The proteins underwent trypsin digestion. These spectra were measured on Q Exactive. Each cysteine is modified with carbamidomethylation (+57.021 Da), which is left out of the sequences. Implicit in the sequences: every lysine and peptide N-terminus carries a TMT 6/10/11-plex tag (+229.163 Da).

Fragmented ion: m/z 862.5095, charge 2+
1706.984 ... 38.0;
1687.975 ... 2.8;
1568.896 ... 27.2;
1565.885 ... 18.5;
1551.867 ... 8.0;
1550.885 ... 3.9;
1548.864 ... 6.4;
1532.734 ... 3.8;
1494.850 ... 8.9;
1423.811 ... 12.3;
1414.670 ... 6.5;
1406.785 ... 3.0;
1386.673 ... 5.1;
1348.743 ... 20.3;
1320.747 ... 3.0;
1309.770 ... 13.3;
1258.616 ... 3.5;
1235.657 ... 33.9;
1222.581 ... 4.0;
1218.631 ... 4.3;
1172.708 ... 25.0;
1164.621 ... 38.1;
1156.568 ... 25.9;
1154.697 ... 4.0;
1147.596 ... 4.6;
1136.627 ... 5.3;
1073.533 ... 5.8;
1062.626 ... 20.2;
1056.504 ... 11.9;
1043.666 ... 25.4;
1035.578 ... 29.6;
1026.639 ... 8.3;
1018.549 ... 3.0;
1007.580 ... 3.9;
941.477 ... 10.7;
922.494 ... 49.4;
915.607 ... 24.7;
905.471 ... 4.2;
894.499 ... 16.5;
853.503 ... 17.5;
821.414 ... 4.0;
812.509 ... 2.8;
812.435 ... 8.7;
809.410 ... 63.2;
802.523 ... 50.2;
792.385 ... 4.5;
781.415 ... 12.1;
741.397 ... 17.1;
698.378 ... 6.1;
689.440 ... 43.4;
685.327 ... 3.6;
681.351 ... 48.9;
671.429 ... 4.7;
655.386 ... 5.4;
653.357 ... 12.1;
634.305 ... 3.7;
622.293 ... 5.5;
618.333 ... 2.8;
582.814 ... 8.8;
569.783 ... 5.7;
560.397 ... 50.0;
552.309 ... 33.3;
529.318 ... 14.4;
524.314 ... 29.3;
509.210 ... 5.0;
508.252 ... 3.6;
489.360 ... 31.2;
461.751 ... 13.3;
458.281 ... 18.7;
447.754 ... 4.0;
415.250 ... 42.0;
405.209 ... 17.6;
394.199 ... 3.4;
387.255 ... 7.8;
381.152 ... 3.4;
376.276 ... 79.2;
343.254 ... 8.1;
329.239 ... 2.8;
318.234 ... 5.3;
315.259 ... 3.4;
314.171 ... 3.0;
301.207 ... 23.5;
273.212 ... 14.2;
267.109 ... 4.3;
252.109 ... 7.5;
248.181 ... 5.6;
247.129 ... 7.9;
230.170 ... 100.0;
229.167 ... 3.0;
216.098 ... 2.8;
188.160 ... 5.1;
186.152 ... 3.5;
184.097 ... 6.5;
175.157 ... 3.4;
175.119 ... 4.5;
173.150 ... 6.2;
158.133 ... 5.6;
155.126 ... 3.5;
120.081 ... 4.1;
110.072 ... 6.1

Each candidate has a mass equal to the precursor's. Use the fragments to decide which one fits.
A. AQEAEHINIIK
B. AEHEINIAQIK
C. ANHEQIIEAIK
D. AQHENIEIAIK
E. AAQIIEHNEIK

Result: C, ANHEQIIEAIK.

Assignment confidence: high, 99%
Marked peaks: {"y1": 376.276, "y2": 489.360, "y3": 560.397, "y4": 689.440, "y5": 802.523, "y6": 915.607, "y7": 1043.666, "y8": 1172.708, "y9": 1309.770, "y9(2+)": 655.386, "y10": 1423.811, "b1": 301.207, "b2": 415.250, "b3": 552.309, "b4": 681.351, "b5": 809.410, "b5(2+)": 405.209, "b6": 922.494, "b6(2+)": 461.751, "b7": 1035.578, "b8": 1164.621, "b8(2+)": 582.814, "b9": 1235.657, "b9(2+)": 618.333, "b10": 1348.743, "y4-H2O": 671.429, "y7-NH3": 1026.639, "y8-H2O": 1154.697, "y10-NH3": 1406.785, "b5-NH3": 792.385, "b6-NH3": 905.471, "b7-NH3": 1018.549, "b8-NH3": 1147.596, "b9-NH3": 1218.631, "a1": 273.212, "a2": 387.255, "a3": 524.314, "a4": 653.357, "a5": 781.415, "a6": 894.499, "a7": 1007.580, "a8": 1136.627, "a10": 1320.747, "prec-H2O(2+)": 853.503, "int NH": 252.109, "int HE": 267.109, "int IEA": 314.171, "int NHE": 381.152, "int HEQI": 508.252, "int NHEQ": 509.210, "H immonium": 110.072, "cleaved tag": 230.170}